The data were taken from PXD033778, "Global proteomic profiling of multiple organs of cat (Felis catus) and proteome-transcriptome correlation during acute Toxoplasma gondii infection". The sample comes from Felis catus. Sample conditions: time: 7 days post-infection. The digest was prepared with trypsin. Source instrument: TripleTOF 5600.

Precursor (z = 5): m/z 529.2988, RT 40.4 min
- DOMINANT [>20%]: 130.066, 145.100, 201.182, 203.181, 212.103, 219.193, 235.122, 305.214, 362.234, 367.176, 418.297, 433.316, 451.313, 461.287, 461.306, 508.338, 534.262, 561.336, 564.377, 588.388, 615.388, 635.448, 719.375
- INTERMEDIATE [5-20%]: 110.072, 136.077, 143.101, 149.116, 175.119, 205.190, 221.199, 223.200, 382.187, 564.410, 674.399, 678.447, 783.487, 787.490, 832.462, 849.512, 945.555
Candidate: [iTRAQ8plex]-LDGEIIPHFPANQEVLNK[iTRAQ8plex]
Confidence: 90%
Chemical formula: C106[13C]14H192N30[15N]2O34 | Calculated mass: 2641.4689 Da | Precursor error: -4.3 ppm | Source protein: Adenylosuccinate synthetase isozyme 2 (ADSS2, A0ABI7WL55) | Location: 380-397 | Organism: Felis catus
Matched peaks: {"451.313": "y(1) +K[iTRAQ8plex]", "678.447": "y(3) +LN", "418.297": "b(1) +[iTRAQ8plex]-L", "719.375": "b(4) +DGE", "832.462": "b(5) +I", "945.555": "b(6) +I", "110.072": "Imm-H", "305.214": "whole tag"}